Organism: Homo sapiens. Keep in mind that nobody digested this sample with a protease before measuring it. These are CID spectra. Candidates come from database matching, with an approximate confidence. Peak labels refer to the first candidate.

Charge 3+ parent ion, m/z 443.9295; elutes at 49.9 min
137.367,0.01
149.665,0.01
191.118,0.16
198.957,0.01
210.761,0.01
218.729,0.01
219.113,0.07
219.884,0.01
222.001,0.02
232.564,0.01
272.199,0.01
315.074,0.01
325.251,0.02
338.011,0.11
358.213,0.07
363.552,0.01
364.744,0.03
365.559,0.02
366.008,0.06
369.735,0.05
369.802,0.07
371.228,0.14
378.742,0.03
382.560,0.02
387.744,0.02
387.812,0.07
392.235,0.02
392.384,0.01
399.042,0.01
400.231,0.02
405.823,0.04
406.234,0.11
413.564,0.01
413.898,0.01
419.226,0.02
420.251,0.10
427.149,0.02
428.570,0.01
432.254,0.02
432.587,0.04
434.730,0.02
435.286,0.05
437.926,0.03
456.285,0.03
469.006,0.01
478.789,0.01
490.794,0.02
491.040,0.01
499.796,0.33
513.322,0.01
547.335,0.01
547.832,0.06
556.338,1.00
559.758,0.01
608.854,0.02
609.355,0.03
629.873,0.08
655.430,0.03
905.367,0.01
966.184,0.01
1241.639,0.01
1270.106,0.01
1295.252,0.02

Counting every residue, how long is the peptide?
Its length is 11 residues.

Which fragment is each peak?
- y4, 513.322
- y6++ +RN, 392.235
- y7++ +K, 456.285
- y8++ +S, 499.796
- y9++ +L, 556.338
- y9+++, 371.228
- y10++ +F, 629.873
- y10+++, 420.251
- b2 +AF, 219.113
- b4 +LS, 419.226
- y8-H2O++, 490.794
- y9-H2O++, 547.335
- y9-NH3++, 547.832
- b7-H2O++, 400.231
- a2, 191.118
- precursor-H2O+++, 437.926

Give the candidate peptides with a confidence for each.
{"AFLSKRNPRQI": "99%"}